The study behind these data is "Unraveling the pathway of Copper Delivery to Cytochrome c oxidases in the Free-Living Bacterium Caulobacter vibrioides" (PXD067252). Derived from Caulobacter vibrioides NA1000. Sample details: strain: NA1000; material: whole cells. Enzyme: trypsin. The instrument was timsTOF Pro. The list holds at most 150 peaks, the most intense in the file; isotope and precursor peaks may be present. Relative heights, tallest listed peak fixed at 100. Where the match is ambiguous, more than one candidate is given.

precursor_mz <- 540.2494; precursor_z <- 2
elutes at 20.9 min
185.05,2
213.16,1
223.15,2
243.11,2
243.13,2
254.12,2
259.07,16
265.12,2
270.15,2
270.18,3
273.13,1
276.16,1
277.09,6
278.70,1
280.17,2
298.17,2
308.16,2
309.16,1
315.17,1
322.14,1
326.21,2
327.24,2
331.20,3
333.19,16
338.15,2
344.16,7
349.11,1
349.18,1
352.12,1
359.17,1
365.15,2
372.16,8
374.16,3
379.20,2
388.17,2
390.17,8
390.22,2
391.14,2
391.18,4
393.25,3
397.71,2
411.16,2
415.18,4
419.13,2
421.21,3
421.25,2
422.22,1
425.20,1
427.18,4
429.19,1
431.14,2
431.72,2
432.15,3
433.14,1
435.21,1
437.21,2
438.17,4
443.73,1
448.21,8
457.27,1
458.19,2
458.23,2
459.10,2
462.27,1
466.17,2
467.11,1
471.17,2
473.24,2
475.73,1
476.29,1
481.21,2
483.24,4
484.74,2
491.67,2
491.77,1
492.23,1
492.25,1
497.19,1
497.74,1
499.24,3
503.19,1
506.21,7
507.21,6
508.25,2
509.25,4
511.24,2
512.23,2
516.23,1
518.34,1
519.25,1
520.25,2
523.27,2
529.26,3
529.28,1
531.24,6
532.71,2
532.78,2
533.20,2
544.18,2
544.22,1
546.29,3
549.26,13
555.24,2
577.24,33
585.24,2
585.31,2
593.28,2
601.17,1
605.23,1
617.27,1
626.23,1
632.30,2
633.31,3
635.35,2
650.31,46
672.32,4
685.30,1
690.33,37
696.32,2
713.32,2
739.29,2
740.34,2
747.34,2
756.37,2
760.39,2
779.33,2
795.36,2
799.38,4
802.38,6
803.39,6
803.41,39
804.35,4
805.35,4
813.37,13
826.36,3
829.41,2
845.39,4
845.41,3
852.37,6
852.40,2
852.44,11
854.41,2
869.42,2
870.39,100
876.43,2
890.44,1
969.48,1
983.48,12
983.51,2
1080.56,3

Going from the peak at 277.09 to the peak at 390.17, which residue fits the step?
The gap is 113.08, which matches leucine or isoleucine (L/I), residue mass 113.08.

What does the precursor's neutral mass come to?
It is 1078.484 Da, since (m/z − 1.00728) × 2 gives that value.

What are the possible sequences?
EM[Oxidation]ILADDEK (prob. 99%)

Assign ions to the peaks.
y2 (276.16), y3 (391.18), y4 (506.21), y5 (577.24), y6 (690.33), y7 (803.41), y8(2+) (475.73), b2 (277.09), b3 (390.17), b7 (804.35), y6-18 (672.32), b2-18 (259.07), b3-18 (372.16), b7-64 (740.34), precursor-18(2+) (531.24), internal-ADDE (431.14), b7 13C (805.35)

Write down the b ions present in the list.
b2, b3 and b7.

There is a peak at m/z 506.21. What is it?
Peak at m/z 506.21, assigned y4: the last 4 residues (DDEK), charge 1+.

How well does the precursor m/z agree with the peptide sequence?
The theoretical m/z is 540.2499, which gives an error of -0.9 ppm.